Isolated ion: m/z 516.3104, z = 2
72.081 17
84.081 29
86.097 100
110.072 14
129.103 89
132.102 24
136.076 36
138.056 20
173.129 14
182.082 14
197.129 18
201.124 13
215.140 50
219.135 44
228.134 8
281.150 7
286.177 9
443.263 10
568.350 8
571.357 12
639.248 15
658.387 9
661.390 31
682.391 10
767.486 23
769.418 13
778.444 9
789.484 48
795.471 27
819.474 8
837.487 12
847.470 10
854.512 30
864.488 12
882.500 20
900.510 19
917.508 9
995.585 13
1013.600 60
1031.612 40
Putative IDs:
- ELKSKNLSL | 98%
PTMs: none
Calculated monoisotopic mass: 1030.6023 Da
Precursor mass error: +3.9 ppm
Explained intensity: 51%
Bonds covered: 4 of 8
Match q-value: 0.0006
Protein match: ORC ubiquitin ligase 1 (OBI1, Q5W0B1)
Location: 112-120
Order taken from the database: E1-L2, S4-L7
Identified fragments:
72.081 17 unassigned
84.081 29 immonium K-NH3
86.097 100 immonium L/I
110.072 14 unassigned
129.103 89 unassigned
132.102 24 y1
136.076 36 unassigned
138.056 20 unassigned
173.129 14 unassigned
182.082 14 unassigned
197.129 18 unassigned
201.124 13 y2-H2O
215.140 50 a2
219.135 44 y2
228.134 8 int. NL
281.150 7 unassigned
286.177 9 unassigned
443.263 10 int. SKNL
568.350 8 b5-H2O
571.357 12 unassigned
639.248 15 unassigned
658.387 9 unassigned
661.390 31 y6
682.391 10 b6-H2O
767.486 23 unassigned
769.418 13 unassigned
778.444 9 unassigned
789.484 48 y7
795.471 27 b7-H2O
819.474 8 unassigned
837.487 12 unassigned
847.470 10 unassigned
854.512 30 unassigned
864.488 12 unassigned
882.500 20 b8-H2O
900.510 19 b8
917.508 9 unassigned
995.585 13 unassigned
1013.600 60 unassigned
1031.612 40 parent

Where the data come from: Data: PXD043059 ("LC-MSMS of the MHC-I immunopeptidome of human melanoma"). Origin (species): Homo sapiens. Recorded for this sample: extract: MHC class I immunoprecipitated peptides. Note that the peptides were measured with no protease digestion. Measured on orbitrap.